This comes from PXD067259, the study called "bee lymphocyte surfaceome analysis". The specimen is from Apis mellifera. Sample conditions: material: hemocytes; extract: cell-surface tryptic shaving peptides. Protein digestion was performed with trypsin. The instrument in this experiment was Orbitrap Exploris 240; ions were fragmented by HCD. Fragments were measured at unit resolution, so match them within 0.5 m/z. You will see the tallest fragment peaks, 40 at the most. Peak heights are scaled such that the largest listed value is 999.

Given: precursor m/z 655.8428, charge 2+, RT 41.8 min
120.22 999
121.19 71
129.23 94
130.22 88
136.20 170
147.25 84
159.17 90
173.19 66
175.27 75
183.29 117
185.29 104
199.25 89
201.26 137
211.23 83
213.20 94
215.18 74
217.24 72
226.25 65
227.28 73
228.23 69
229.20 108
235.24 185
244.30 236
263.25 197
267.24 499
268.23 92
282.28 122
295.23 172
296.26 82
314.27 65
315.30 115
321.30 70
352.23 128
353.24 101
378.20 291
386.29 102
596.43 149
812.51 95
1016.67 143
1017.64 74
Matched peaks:
* 147.25 = y1 +K
* 244.30 = y2 +P
* 315.30 = y3 +A
* 386.29 = y4 +A
* 596.43 = y6 +PI
* 812.51 = y8 +SE
* 1016.67 = y10 +GF
* 295.23 = b2 +FF
* 352.23 = b3 +G
* 129.23 = y1-18
* 226.25 = y2-18
* 227.28 = y2-17
* 267.24 = a2
* 1017.64 = y10 13C
Putative peptide: FFGFSEPIAAPK (99%)
Modified residues: none; Chemical formula: C65H91N13O16; Theoretical neutral mass: 1309.6707 Da; Precursor error: +0.3 ppm; Matched intensity: 35%; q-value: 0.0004; Precursor neutral mass: 1309.671 Da; Specificity: one end was not made by the enzyme